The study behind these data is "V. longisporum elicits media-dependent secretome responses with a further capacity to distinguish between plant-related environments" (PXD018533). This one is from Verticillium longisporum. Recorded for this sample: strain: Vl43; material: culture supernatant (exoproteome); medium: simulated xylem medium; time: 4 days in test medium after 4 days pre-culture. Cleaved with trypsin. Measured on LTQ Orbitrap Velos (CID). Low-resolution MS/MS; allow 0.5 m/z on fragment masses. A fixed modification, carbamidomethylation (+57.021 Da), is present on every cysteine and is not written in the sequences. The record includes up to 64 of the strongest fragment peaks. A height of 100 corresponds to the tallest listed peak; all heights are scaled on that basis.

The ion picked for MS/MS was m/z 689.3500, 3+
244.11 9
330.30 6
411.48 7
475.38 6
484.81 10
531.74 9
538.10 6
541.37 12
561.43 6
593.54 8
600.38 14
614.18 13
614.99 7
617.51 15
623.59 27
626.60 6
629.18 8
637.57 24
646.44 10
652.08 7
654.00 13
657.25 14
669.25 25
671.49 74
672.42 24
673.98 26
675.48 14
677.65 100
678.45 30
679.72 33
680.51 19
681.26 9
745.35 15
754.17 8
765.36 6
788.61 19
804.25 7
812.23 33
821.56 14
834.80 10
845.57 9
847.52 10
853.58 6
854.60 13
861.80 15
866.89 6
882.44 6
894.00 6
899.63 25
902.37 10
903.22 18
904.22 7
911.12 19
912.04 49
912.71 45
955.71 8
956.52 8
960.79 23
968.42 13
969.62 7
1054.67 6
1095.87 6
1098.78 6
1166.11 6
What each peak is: y7 (821.56) | y7++ (411.48) | y8 +F (968.42) | y8++ (484.81) | y14++ (812.23) | y15++ +V (861.80) | y16++ +T (912.04) | b2 +DQ (244.11) | b5 +TVR (600.38) | b8 +PAN (882.44) | b10 +TD (1098.78) | b11++ +F (623.59) | b13++ +FN (754.17) | b16++ +SLN (911.12) | b17++ +V (960.79) | b14-H2O++ (788.61)
Likeliest peptide: DQTVRPANTDFFNSLNVK
Confidence: near certain
PTMs: none
Matched intensity: 26%
Order not shown by the fragments: D1-Q2, P6-N8, T9-D10, F12-N13, S14-N16